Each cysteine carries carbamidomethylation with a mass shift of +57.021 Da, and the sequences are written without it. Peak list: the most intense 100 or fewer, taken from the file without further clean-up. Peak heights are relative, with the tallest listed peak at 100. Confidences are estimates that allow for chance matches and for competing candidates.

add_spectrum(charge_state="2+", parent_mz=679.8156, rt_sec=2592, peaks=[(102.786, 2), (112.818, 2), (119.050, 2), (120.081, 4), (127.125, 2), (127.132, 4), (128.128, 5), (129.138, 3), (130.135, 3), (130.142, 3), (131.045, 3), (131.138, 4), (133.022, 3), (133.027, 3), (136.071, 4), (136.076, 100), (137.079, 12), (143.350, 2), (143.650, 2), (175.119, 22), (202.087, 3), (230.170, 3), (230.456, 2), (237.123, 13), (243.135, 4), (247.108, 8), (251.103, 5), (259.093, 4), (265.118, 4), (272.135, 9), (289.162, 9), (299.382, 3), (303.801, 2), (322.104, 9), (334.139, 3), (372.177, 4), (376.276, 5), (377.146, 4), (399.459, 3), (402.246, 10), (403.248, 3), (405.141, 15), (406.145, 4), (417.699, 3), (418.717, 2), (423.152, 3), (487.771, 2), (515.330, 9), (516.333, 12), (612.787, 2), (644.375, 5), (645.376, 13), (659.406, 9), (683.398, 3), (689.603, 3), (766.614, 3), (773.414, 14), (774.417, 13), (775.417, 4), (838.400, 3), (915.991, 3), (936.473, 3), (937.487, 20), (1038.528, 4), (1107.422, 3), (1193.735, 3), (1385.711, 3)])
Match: [Carbamyl]-DYTYEELLNR - near certain, 99%
PTMs: carbamylation on the N-terminus
Molecular formula: C59H87N15O22
Intensity explained: 62%
Protein: Eukaryotic translation initiation factor 2 subunit 2 (EIF2S2, P20042)
Protein positions: 173-182
Taxon: Homo sapiens
Annotation: a1 (131.045) | imm(Y) (136.076) | imm(Y) 13C (137.079) | y1 (175.119) | int YT-28 (237.123) | int EL (243.135) | int YT-18 (247.108) | int EE (259.093) | int YT (265.118) | y2-17 (272.135) | y2 (289.162) | b2 (322.104) | int EEL (372.177) | y3 (402.246) | y3 13C (403.248) | b3-18 (405.141) | b3-18 13C (406.145) | b3 (423.152) | y4 (515.330) | y5 (644.375) | y6 (773.414) | y6 13C (774.417) | y6 13C2 (775.417) | y7 (936.473)

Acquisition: Sample from Homo sapiens. Recorded for this sample: strain: U1810; material: lung cancer cell line cells; time: 32 h after transfection; method: TMT-10plex, HiRIEF, Q Exactive. Protease: trypsin. The spectra were recorded with HCD fragmentation.